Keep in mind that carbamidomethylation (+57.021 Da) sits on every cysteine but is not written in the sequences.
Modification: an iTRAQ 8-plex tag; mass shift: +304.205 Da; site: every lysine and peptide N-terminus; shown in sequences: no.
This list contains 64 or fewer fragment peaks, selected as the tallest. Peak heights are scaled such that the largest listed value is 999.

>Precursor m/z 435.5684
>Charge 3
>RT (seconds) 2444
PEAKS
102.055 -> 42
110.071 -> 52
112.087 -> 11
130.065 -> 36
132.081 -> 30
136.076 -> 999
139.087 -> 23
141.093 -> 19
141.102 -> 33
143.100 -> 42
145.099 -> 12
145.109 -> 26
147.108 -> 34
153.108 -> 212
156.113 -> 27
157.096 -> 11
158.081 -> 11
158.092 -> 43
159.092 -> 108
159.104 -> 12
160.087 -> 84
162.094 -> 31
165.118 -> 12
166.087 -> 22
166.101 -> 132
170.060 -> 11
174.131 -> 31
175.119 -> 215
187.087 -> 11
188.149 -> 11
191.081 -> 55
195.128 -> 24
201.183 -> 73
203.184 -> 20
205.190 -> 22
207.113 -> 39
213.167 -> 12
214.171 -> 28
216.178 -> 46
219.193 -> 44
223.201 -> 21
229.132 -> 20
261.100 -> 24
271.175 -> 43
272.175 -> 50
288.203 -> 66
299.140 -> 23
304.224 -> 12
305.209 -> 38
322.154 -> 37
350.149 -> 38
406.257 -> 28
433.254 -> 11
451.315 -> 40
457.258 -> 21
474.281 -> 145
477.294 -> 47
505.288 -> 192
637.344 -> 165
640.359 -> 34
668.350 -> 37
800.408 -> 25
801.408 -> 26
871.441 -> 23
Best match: EAYYWLR
P(correct): 99%
Close rivals: none
PTMs: only the fixed ones; Monoisotopic mass: 1303.6868 Da; Mass error: -2.6 ppm; Backbone bonds with an ion: 6 of 6; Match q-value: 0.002; Taxon: Ctenopharyngodon idella; Order taken from the database: none
Explained peaks:
y1 175.119
y2 288.203
y3 474.281
y4 637.344
y5 800.408
y6 871.441
b2 505.288
b3 668.350
y1-NH3 158.092
y2-NH3 271.175
y3-NH3 457.258
y3-NH3²⁺ 229.132
a1 406.257
a2 477.294
a3 640.359
YW-CO internal 322.154
YW internal 350.149
imm E 102.055
imm R-NH3 112.087
imm Y 136.076
imm W 159.092
y5 M+1 801.408

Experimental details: Proteolysis was carried out with trypsin. The measurements were made on Q Exactive.